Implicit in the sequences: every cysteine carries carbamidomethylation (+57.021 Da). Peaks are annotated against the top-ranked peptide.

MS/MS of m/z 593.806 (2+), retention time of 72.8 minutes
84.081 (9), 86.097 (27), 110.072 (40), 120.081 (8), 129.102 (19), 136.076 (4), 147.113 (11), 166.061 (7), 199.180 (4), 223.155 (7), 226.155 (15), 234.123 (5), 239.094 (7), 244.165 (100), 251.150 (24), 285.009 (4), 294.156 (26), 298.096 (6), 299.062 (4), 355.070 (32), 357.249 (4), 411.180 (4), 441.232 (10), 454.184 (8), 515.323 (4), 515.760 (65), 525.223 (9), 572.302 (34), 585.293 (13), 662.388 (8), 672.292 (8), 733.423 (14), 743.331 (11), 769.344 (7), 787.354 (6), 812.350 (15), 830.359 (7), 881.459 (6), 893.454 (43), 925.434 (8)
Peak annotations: [(147.113, "y1 +K"), (244.165, "y2 +P"), (357.249, "y3 +L"), (515.323, "y5 +AS"), (662.388, "y6 +F"), (733.423, "y7 +A"), (893.454, "y8 +C"), (515.760, "y9 2+ +H"), (294.156, "b2 +[+43.0058]-LH"), (454.184, "b3 +C"), (525.223, "b4 +A"), (672.292, "b5 +F"), (743.331, "b6 +A"), (830.359, "b7 +S"), (226.155, "y2-H2O"), (812.350, "b7-H2O"), (925.434, "b8-H2O"), (129.102, "a1"), (585.293, "p-NH3 2+"), (298.096, "HC internal"), (84.081, "immonium K-NH3"), (86.097, "immonium L/I"), (110.072, "immonium H"), (120.081, "immonium F")]
Best hit: [+43.0058]-LHCAFASLPK, firm, 99%
Calculated mass: 1185.5965 Da
Share of listed intensity explained: 74%
From protein: Mis18-binding protein 1 (MIS18BP1, Q6P0N0)
Protein positions: 888-897
Taxon: Homo sapiens
Neutral mass: 1185.597 Da
Order taken from the database: none

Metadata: Taxonomy: Homo sapiens. Sample details: strain: U2OS; treatment: hydroxyurea; time: 24 h; extract: His10-SUMO-2 conjugate purification (denaturing). The proteins were cleaved with trypsin. The peptide ions were fragmented by HCD.